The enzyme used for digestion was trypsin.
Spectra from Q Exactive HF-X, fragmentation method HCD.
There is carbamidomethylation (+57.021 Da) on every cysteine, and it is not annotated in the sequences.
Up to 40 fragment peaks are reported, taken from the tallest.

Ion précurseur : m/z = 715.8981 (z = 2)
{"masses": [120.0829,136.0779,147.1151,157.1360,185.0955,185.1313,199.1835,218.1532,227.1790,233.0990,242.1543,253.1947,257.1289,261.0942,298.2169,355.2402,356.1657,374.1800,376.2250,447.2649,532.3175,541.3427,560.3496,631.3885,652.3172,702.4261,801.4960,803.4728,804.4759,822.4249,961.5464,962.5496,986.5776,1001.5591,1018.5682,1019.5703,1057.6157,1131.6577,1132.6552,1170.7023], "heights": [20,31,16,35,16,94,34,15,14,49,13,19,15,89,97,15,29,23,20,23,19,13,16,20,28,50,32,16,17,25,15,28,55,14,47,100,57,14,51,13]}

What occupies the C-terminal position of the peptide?
Lysine, written K.

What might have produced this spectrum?
EMIAGQVAALATQK
Posterior probability: 99%

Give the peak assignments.
b2 (261.0942), y11 (1057.6157), y10 (986.5776), y7 (702.4261), a2 (233.0990), y8 (801.4960), b3-18 (356.1657), b3 (374.1800), y4 (447.2649), y6 (631.3885), y3 (376.2250), y1 (147.1151), y5 (560.3496), int(AGQ) (257.1289), int(VAAL) (355.2402), int(IAG) (242.1543), y12 (1170.7023)
Probably co-isolated: ALIIGGTGTIGSAVAK [z=2] - b2 (185.1313), y2 (218.1532), b3 (298.2169), y6 (532.3175), y9 (803.4728), y11 (961.5464), y12 (1018.5682), y13 (1131.6577)